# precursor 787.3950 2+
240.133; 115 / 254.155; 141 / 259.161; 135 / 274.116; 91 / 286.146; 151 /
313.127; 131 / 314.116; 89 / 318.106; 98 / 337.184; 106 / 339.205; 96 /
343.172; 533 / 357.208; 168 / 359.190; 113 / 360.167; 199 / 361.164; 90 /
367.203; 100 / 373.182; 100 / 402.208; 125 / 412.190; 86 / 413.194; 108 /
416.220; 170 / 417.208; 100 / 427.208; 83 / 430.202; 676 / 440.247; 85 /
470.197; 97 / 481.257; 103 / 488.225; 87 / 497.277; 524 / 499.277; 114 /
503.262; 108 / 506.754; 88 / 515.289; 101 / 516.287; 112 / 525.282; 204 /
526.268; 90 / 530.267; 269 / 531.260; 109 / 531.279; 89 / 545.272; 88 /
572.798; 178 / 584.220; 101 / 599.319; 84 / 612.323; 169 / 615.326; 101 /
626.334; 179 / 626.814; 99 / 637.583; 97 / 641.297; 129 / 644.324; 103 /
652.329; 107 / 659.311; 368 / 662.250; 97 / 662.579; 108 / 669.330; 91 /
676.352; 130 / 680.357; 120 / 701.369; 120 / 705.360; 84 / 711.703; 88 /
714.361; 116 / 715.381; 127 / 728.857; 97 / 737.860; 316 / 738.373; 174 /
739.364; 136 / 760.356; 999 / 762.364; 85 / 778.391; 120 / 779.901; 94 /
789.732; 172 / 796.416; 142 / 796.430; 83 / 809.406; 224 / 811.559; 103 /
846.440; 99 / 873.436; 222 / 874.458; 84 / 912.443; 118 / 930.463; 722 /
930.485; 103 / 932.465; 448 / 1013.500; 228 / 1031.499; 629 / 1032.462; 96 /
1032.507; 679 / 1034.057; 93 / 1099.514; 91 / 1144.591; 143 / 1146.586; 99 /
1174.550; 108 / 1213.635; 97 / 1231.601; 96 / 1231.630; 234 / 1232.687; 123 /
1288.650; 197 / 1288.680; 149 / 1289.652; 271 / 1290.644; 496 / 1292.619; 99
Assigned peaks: 360.167 -> y(3), 530.267 -> y(5), 659.311 -> y(6), 760.356 -> y(7), 873.436 -> y(8), 930.463 -> y(9), 1031.499 -> y(10), 1144.591 -> y(11), 572.798 -> y(11)^2, 1231.630 -> y(12), 1288.650 -> y(13), 737.860 -> y(14)^2, 343.172 -> b(3), 430.202 -> b(4), 644.324 -> b(6), 701.369 -> b(7), 676.352 -> b(13)^2, 641.297 -> y(6)-H2O, 912.443 -> y(9)-H2O, 1013.500 -> y(10)-H2O, 1213.635 -> y(12)-H2O, 728.857 -> y(14)-H2O^2, 412.190 -> b(4)-H2O, 525.282 -> b(5)-H2O, 626.334 -> b(6)-H2O, 796.430 -> b(8)-H2O, 402.208 -> a(4), 778.391 -> precursor-H2O^2, 359.190 -> int GSIT, 1032.507 -> y(10) M+1, 1289.652 -> y(13) M+1
Possible peptides: {"VWGSITGLTEGLHGF": 0.99}
PTMs: none | Chemical formula: C73H108N18O21 | Calculated mass: 1572.7936 Da | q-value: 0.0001 | Precursor neutral mass: 1572.775 Da

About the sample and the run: Recorded for this sample: organism: Macaca fascicularis; material: sperm. Digestion of the proteins employed trypsin. Tandem mass spectra were obtained on timsTOF Pro.